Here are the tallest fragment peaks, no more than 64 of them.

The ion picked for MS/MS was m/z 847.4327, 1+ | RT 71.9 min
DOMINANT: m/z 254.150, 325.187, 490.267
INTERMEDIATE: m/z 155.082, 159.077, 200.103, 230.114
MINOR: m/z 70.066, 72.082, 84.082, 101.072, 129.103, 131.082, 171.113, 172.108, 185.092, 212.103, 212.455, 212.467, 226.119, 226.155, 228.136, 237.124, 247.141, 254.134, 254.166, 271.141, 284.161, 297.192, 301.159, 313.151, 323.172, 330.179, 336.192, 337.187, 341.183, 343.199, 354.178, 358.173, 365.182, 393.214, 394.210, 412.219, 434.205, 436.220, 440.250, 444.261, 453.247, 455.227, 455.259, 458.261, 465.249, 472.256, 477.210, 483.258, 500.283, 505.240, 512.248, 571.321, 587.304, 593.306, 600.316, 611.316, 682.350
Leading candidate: SAAQPGVAF (prob. 0.99)
Mass error: +2.2 ppm; Explained intensity: 60%; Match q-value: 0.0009; From protein: Leucine-rich repeat protein SHOC-2 (SHOC2, Q9UQ13); Neutral mass: 846.425 Da
Peak annotations: 490.267 y5 | 254.150 internal PGV | 325.187 internal PGVA | 159.077 b2 | 230.114 b3 | 358.173 b4 | 101.072 immonium Q | 611.316 b7 | 131.082 a2 | 593.306 b7-H2O | 237.124 y2 | 271.141 internal AAQ | 512.248 b6 | 336.192 y3 | 70.066 immonium P | 228.136 internal GVA | 72.082 immonium V | 455.227 b5 | 682.350 b8 | 330.179 a4 | 354.178 internal AQPG | 393.214 y4

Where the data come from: Species: Homo sapiens. Experimental condition: strain: HAP1; material: cultured cells; extract: HLA class I immunopeptides (W6/32 immunoprecipitation). These are peptides measured without any protease digest. MS2 spectra: HCD, acquired on Q Exactive HF.